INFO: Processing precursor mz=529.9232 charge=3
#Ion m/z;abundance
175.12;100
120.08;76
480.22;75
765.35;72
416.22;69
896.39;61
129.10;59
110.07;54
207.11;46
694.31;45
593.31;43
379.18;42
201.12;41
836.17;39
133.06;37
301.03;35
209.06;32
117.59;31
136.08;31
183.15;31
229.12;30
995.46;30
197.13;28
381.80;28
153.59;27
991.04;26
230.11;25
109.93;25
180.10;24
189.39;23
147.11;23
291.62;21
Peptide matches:
- AADEHGLAMVLTGM[+15.9949]R, probability 99%
Mods: oxidation on M14 | Elemental formula: C65H110N20O22S2 | Calculated monoisotopic mass: 1586.7545 Da | Mass error: -4.2 ppm | Share of listed intensity explained: 46% | Backbone bonds with an ion: 7 of 14 | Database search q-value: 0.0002 | Protein match: Bifunctional purine biosynthesis protein PurH (purH, A0A0K2GBZ2) | Organism: Nitrospira moscoviensis | Neutral mass: 1586.748 Da | Stretches of unproven order: A1-L7, G13-M14
Peak annotations: 110.07 imm. H, 175.12 y1, 230.11 a3, 379.18 y3, 416.22 y4-64, 480.22 y4, 593.31 y5, 694.31 b7, 765.35 b8, 896.39 b9, 995.46 b10

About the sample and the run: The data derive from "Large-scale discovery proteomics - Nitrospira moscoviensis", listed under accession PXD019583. Taxon: Nitrospira moscoviensis. Recorded for this sample: run type: fraction series; strain: M-1; genome: NZ_CP011801.1; material: cells; medium: NOB mineral salts medium with nitrite; setting: membrane bioreactor, steady state; extract: soluble protein fraction, high pH reversed-phase fractionated; fraction: high pH fraction 5. Protease for the digest: trypsin. Measurements were performed with Q Exactive as the instrument.